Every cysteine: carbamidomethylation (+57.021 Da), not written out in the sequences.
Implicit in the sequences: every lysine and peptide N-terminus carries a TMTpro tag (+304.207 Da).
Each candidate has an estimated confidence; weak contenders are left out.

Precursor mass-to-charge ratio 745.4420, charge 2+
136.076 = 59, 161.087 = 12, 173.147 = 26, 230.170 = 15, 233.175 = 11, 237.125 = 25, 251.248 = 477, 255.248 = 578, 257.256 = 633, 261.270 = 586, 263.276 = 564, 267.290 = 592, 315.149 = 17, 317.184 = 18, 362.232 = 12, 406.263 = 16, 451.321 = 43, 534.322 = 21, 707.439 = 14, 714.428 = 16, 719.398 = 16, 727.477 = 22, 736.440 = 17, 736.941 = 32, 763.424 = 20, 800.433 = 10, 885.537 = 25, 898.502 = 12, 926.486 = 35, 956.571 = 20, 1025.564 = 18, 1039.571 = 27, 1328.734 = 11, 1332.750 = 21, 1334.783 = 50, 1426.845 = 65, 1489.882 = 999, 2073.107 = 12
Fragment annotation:
- imm(Y), 136.076
- b1, 406.263
- y1, 451.321
- b2, 534.322
- y3, 727.477
- precursor-H2O++, 736.440
- precursor-NH3++, 736.941
- b5, 763.424
- y5, 885.537
- a6, 898.502
- b6, 926.486
- y6, 956.571
- b7, 1039.571
- precursor, 1489.882
Matches:
1. TQAGTYIK (fairly high, 90%)
Mods: only the fixed ones; Calculated monoisotopic mass: 1488.8797 Da; Error: -6.9 ppm; Share of listed intensity explained: 26%; Bond coverage: 6 of 7; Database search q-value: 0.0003; Measured neutral mass: 1488.869 Da; Residues the ladder does not order: G4-T5

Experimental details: Organism of origin: Cricetulus griseus. Conditions of this sample: run type: fraction series; strain: CHO-K1 GS; material: cells; extract: tryptic peptides, high pH reversed-phase fraction; fraction: fraction 3. Proteolytic enzyme: trypsin. MS/MS acquired on timsTOF Pro.